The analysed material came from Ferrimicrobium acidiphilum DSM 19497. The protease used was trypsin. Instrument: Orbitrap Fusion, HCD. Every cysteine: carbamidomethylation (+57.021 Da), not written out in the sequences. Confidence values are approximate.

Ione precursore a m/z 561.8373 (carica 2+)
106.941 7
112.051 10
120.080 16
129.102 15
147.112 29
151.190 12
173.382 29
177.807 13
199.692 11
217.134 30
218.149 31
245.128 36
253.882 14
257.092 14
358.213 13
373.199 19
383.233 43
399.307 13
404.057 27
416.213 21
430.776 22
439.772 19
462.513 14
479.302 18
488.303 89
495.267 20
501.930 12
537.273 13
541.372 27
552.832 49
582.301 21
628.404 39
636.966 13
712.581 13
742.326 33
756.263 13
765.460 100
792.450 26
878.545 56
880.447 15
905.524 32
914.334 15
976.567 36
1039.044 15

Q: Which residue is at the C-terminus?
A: Residue: lysine (K).

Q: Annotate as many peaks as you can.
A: 765.460: y7, 488.303: y9^2+, 878.545: y8, 552.832: precursor-H2O^2+, 383.233: y7^2+, 628.404: y6, 245.128: b2, 976.567: b9, 905.524: b8, 218.149: y2, 217.134: a2, 147.112: y1, 541.372: y5, 792.450: b7, 430.776: y8-H2O^2+, 582.301: b5, 495.267: b4, 439.772: y8^2+, 479.302: y9-H2O^2+, 120.080: immonium F, 129.102: y1-H2O, 358.213: b3

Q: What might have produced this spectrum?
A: FPIHSPIIAK
Conf.: 0.99